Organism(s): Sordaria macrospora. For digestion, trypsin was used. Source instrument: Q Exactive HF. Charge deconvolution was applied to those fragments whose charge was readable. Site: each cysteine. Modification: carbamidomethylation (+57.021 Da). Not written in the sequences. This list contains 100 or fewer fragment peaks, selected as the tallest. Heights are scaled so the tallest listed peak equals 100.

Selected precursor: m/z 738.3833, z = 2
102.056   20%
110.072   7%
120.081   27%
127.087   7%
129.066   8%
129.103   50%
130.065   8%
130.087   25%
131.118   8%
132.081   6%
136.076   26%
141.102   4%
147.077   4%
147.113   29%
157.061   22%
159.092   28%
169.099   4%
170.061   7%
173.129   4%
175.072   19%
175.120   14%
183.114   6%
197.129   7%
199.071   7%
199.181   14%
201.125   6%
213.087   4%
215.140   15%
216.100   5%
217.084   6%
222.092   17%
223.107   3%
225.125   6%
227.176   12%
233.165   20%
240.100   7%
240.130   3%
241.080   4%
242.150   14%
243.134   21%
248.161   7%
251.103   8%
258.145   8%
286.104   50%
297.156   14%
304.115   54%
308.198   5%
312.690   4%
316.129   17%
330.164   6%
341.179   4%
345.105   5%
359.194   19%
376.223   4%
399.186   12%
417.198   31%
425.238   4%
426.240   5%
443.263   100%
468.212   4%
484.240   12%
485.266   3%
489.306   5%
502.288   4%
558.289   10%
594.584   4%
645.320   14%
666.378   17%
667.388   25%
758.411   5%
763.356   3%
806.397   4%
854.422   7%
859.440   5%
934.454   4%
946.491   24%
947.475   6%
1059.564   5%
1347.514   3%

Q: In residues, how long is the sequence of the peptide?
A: A total of 14 residues.

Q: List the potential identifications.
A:
- SSELLSTLSDPAQK [99%]

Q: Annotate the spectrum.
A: y1+ 147.113, y4+ 443.263, y5+ 558.289, y6+ 645.320, y7+ 758.411, y9+ 946.491, y10+ 1059.564, b2+ 175.072, b3+ 304.115, b4+ 417.198, y1-H2O+ 129.103, y1-NH3+ 130.087, y2-NH3+ 258.145, y4-NH3+ 426.240, b2-H2O+ 157.061, b3-H2O+ 286.104, b4-H2O+ 399.186, a2+ 147.077, int. PA-CO 141.102, int. PA 169.099, int. LS-CO 173.129, int. LS-H2O 183.114, int. TL-H2O 197.129, int. SE-H2O 199.071, int. LL-CO 199.181, int. LS 201.125, int. DP 213.087, int. TL 215.140, int. SE 217.084, int. EL-H2O 225.125, int. LL 227.176, int. EL 243.134, int. PAQ 297.156, int. SEL 330.164, imm E 102.056

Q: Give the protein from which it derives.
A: CUE domain-containing protein (SMACR_05896, A0A8S8ZTY3), residues 124 to 137.